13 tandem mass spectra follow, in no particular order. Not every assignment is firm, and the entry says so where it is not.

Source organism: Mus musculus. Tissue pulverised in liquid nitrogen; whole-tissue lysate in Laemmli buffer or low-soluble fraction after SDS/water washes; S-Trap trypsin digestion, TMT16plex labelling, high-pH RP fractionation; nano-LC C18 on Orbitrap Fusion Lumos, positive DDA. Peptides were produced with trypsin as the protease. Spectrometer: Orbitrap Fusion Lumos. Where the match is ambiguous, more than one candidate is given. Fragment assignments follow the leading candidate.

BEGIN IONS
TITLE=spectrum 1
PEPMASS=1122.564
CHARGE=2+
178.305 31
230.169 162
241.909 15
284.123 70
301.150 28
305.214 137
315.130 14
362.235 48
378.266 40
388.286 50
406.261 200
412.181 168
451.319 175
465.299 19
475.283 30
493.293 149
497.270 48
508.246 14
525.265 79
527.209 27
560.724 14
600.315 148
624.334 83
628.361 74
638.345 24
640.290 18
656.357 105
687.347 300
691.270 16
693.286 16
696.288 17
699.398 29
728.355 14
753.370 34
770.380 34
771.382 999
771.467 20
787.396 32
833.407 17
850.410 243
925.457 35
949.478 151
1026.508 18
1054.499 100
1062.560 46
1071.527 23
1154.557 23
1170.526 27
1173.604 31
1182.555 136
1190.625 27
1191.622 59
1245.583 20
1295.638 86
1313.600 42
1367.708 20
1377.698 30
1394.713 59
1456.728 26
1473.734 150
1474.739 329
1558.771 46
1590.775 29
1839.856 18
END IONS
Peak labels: b4 (771.382); y3 (687.347); y4 (850.410); b1 (406.261); y1 (451.319); internal-PGEQ (412.181); y5 (949.478); y10 (1473.734); b2 (493.293); y2 (600.315); intact tag (305.214); b8 (1182.555); b3 (656.357); b7 (1054.499); b9 (1295.638); internal-PGEQIV (624.334); internal-PGEQI (525.265); a3 (628.361); internal-PGE (284.123); b10 (1394.713); y6 (1062.560); a1 (378.266); b6 (925.457); b4-H2O (753.370); y7-NH3 (1173.604); b2-H2O (475.283); y7 (1190.625); b3-H2O (638.345); a8 (1154.557); a2 (465.299); a7 (1026.508); internal-GEQ (315.130)
Best match: [+304.2071]-TSYDPGEQIVYSC[+45.9877]K[+304.2071]
Conf.: 90%
Other contenders: none in contention

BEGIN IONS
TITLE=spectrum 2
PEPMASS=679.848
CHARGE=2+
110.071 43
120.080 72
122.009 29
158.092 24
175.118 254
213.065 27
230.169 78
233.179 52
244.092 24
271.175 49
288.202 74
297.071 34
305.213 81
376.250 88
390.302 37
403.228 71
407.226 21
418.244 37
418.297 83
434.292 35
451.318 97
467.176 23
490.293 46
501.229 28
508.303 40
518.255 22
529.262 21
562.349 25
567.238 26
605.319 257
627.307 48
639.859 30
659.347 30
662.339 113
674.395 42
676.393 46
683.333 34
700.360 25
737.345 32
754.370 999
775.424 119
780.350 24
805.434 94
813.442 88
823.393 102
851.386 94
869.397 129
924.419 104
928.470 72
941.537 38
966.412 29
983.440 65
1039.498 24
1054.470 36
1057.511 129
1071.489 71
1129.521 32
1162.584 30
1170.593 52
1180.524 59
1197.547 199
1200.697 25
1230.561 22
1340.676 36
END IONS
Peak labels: y6 (754.370); b3 (605.319); y1 (175.118); y7 (869.397); b5 (775.424); b4 (662.339); b6 (924.419); b1 (376.250); intact tag (305.213); y2 (288.202); Imm-F (120.080); b7 (1071.489); y8 (983.440); y2-NH3 (271.175); b2 (490.293); y3-NH3 (418.244); b7-NH3 (1054.470); internal-C[+45.9877]F (297.071); y6-NH3 (737.345); y8-NH3 (966.412); y4-NH3 (567.238); y1-NH3 (158.092); internal-GIC[+45.9877]F (467.176)
Best match: [+304.2071]-ANN[+0.9840]GIC[+45.9877]FLR
Conf.: 90%
Other contenders: none in contention

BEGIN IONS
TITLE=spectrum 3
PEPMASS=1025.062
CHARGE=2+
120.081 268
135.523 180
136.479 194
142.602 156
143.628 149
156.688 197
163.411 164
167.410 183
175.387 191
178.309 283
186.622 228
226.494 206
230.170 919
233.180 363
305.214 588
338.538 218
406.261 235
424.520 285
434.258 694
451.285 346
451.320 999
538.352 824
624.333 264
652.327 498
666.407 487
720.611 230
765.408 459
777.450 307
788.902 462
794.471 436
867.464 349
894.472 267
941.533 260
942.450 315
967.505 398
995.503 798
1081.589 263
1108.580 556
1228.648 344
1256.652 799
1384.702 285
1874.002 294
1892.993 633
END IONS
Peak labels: y1 (451.320); y2 (538.352); b5 (995.503); b1 (434.258); intact tag (305.214); b6 (1108.580); b2 (652.327); y3 (666.407); b3 (765.408); y4 (794.471); a5 (967.505); y4-NH3 (777.450); Imm-F (120.081); a2 (624.333); y5 (941.533); a1 (406.261)
Best match: [TMTpro]-EW[Dioxidation]LTELFQQSK[TMTpro]
Conf.: 90%
Other contenders: none in contention

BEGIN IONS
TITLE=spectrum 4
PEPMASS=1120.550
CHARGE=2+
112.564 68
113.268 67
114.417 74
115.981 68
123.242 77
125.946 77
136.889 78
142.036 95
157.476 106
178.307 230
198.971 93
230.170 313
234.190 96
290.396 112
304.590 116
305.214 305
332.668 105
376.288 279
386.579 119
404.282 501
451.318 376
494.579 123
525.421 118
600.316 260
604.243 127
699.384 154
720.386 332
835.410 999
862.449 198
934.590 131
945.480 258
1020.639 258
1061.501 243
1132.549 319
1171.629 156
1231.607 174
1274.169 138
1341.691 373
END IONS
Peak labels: b5 (835.410); b1 (404.282); y1 (451.318); y9-CH4SO (1341.691); b4 (720.386); b8 (1132.549); intact tag (305.214); a1 (376.288); y2 (600.316); y5-CH4SO (945.480); b7 (1061.501); y4 (862.449); b9 (1231.607); y3 (699.384)
Best match: [+304.2071]-VNSDDPEAVM[+15.9949]YVC[+45.9877]K[+304.2071]
Conf.: 90%
Other contenders: none in contention

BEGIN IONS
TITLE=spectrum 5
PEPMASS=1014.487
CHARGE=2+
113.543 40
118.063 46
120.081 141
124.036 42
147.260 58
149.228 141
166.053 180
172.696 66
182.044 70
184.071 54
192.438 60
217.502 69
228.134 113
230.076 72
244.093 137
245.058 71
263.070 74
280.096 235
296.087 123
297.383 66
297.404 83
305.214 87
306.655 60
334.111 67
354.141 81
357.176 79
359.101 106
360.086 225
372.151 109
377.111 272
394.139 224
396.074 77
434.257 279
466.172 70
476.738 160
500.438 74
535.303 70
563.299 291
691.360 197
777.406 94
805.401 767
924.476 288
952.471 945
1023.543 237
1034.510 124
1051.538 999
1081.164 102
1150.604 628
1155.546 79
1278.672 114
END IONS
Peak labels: b6 (1051.538); b5 (952.471); b4 (805.401); b7 (1150.604); b2 (563.299); a5 (924.476); b1 (434.257); y3-NH3 (377.111); a6 (1023.543); y2 (280.096); y3 (394.139); b3 (691.360); y1 (166.053); Imm-F (120.081); internal-NE (244.093); b6-NH3 (1034.510); b8 (1278.672); internal-VQ (228.134); internal-EQN (372.151); a4 (777.406); intact tag (305.214); internal-EQN-H2O (354.141); internal-NEI (357.176); y2-NH3 (263.070); a2 (535.303)
Best match: [TMTpro]-EEQNFVVQNEINNM[Oxidation]
Conf.: 99%
Other contenders: none in contention

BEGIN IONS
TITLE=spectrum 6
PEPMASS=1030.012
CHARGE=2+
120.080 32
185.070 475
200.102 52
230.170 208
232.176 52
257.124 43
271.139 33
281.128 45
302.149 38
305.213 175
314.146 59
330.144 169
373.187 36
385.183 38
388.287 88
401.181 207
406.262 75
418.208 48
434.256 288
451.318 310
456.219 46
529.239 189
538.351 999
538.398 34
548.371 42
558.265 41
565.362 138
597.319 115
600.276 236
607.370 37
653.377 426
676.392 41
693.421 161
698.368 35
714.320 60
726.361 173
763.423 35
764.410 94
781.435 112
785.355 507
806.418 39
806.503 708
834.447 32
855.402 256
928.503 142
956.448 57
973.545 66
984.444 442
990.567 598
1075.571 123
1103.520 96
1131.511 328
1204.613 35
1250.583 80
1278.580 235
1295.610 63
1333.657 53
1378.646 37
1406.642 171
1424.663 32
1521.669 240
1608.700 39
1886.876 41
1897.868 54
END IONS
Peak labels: y2 (538.351); b5 (984.444); y3 (653.377); b6 (1131.511); y1 (451.318); b1 (434.256); b4 (855.402); b9 (1521.669); b7 (1278.580); intact tag (305.213); b3 (726.361); b8 (1406.642); y5 (928.503); y6 (1075.571); b2 (597.319); y4 (781.435); a6 (1103.520); y4-NH3 (764.410); a7 (1250.583); a1 (406.262); a5 (956.448); y8 (1333.657); b10 (1608.700); a8 (1378.646); a3 (698.368); y4-H2O (763.423); y7 (1204.613); Imm-F (120.080)
Best match: [TMTpro]-EYEEEFFQN[Deamidated]SK[TMTpro]
Conf.: 99%
Other contenders: none in contention

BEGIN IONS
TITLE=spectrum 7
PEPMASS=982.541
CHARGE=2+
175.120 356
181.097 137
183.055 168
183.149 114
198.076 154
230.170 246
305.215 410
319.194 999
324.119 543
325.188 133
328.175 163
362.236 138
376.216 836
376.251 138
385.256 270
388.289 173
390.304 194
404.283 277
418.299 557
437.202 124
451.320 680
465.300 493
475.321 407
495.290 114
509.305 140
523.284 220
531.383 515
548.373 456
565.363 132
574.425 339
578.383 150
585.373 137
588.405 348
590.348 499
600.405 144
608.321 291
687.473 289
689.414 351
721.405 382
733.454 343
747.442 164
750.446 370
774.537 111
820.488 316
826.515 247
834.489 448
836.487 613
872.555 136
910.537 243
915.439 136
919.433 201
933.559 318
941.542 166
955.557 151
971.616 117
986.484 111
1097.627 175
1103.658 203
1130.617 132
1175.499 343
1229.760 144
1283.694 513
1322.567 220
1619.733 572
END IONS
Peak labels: b1 (418.299); b2 (531.383); y12 (1283.694); intact tag (305.215); y1 (175.120); y3 (385.256); y7 (826.515); a1 (390.304); y10 (1097.627); y8 (941.542); y5 (585.373)
Best match: [+304.2071]-ILC[+45.9877]GEGVDQLSLPLR via the M+1 peak
Conf.: 90%
Other contenders: none in contention

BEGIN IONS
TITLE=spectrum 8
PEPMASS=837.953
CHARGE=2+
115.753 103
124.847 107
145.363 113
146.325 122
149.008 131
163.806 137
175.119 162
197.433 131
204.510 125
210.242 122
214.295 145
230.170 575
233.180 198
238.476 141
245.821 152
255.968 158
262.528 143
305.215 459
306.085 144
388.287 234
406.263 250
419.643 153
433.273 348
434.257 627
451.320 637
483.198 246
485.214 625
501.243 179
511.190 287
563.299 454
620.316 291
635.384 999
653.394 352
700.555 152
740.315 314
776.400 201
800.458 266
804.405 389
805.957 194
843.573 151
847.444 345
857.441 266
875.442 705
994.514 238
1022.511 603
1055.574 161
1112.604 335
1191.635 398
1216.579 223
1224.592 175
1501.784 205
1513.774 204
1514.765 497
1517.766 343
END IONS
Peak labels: y2-H2O (635.384); b6 (875.442); y1 (451.320); b1 (434.257); b7 (1022.511); intact tag (305.215); b2 (563.299); b5 (804.405); y2 (653.394); a6 (847.444); y7 (1112.604); b3 (620.316); y3 (800.458); a1 (406.263); a7 (994.514); b8 (1224.592); y6 (1055.574)
Best match: [TMTpro]-EEGPSAFW[Oxidation]K[TMTpro]
Conf.: 90%
Other contenders: none in contention

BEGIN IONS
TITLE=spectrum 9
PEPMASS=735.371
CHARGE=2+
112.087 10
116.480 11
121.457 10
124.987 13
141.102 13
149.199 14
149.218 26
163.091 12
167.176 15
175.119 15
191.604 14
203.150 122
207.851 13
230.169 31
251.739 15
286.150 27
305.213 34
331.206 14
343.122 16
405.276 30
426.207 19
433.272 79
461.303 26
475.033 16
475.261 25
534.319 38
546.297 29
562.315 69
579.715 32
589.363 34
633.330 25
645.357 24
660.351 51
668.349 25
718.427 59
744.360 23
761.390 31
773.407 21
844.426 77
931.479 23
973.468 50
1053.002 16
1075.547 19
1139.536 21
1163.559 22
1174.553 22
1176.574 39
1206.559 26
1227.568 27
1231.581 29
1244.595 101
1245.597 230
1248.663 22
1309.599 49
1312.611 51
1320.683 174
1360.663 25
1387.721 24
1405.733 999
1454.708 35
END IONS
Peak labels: y1 (203.150); b1 (433.272); y8-CH4SO (844.426); b2 (562.315); y9-CH4SO (973.468); a2 (534.319); intact tag (305.213); y7 (761.390); a1 (405.276); y5 (546.297); y4 (475.261); y6 (633.330); y7-NH3 (744.360); b6-CH4SO (931.479); b8 (1139.536); b4-CH4SO (773.407); y2 (331.206)
Best match: [TMTpro]-QEM[Oxidation]QSAGSQR[Dimethyl]
Conf.: 90%
Other contenders: none in contention

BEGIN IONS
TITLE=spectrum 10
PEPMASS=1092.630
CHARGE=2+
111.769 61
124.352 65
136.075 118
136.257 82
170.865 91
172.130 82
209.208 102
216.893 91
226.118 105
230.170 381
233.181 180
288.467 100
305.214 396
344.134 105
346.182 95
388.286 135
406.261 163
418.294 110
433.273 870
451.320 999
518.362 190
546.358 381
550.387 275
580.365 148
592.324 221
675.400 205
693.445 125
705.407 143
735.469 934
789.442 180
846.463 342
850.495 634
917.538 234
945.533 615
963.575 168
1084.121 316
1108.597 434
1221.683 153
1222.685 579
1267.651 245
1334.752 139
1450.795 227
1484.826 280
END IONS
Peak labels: y1 (451.320); y4 (735.469); b1 (433.273); y5 (850.495); b6 (945.533); b7 (1108.597); intact tag (305.214); b2 (546.358); b5 (846.463); prec-NH3++ (1084.121); y2 (550.387); a6 (917.538); b3 (675.400); a2 (518.362); b4 (789.442); y6 (963.575); b8 (1221.683); Imm-Y (136.075)
Best match: [TMTpro]-QIENGVYLIN[Deamidated]GQVK[TMTpro]
Conf.: 90%
Other contenders: none in contention

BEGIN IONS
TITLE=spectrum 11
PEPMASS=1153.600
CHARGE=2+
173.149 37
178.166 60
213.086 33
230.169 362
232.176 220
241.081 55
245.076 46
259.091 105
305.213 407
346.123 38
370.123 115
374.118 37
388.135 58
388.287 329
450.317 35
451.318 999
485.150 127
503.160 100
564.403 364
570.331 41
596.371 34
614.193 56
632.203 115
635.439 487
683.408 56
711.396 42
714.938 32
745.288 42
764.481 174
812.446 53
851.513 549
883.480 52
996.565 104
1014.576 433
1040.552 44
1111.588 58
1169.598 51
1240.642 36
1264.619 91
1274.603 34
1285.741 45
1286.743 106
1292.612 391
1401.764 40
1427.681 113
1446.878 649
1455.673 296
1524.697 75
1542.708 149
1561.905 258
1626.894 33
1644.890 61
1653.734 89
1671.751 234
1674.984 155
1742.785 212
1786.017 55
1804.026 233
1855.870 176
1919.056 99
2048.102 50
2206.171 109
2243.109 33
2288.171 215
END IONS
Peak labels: y1 (451.318); y5 (851.513); y3 (635.439); y6 (1014.576); intact tag (305.213); b8 (1292.612); y2 (564.403); b9 (1455.673); b11 (1671.751); b12 (1742.785); b13 (1855.870); y4 (764.481); b10 (1542.708); a9 (1427.681); y6-H2O (996.565); a8 (1264.619); b11-H2O (1653.734); b10-H2O (1524.697); internal-ED (245.076); internal-TED (346.123); internal-EDE (374.118); b8-H2O (1274.603)
Best match: [TMTpro]-GTEDELDK[Succinyl]YSEALK[TMTpro]
Conf.: 40%
Other contenders: none in contention

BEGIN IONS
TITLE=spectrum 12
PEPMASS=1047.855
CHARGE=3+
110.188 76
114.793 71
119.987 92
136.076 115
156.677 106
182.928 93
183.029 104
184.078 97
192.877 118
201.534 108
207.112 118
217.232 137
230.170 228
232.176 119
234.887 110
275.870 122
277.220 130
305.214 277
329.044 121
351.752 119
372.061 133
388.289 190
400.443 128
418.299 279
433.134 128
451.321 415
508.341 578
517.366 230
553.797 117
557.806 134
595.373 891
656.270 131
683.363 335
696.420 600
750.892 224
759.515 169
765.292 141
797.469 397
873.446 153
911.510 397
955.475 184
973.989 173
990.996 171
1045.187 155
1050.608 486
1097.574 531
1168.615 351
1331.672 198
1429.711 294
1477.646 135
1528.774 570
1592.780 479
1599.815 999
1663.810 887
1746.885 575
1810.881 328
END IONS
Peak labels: b9-CH4SO (1599.815); y3 (595.373); b9 (1663.810); y4 (696.420); y2 (508.341); b10-CH4SO (1746.885); b8-CH4SO (1528.774); y8 (1097.574); b4-CH4SO (1050.608); b8 (1592.780); y1 (451.321); y5 (797.469); y6 (911.510); y9 (1168.615); b10 (1810.881); b7 (1429.711); intact tag (305.214); y10 (1331.672); b4++ (557.806); Imm-Y (136.076)
Best match: [TMTpro]-M[Oxidation]K[TMTpro]DDEGEYAFYAGENTTSGK[TMTpro]
Conf.: 99%
Other contenders: none in contention

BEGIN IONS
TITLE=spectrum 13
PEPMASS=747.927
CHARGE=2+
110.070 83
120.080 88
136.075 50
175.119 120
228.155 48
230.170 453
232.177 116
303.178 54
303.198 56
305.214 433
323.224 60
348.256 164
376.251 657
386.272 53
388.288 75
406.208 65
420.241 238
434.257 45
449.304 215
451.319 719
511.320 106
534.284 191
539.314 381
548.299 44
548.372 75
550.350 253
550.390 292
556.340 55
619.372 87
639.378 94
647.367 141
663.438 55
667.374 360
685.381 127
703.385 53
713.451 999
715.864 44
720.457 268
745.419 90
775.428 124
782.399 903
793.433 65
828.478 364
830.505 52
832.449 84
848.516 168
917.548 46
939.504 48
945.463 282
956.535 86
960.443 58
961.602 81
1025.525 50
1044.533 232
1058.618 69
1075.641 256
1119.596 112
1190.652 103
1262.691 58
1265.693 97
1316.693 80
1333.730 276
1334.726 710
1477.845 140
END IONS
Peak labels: y3 (713.451); b4 (782.399); y1 (451.319); b1 (376.251); intact tag (305.214); b2 (539.314); y4 (828.478); b3 (667.374); y2 (550.390); b5 (945.463); b6 (1044.533); a1 (348.256); y6 (1119.596); a2 (511.320); a3 (639.378); y5 (956.535); Imm-Y (136.075); y5-NH3 (939.504)
Best match: [TMTpro]-AYQN[Deamidated]YVK[TMTpro]
Conf.: 99%
Other contenders: none in contention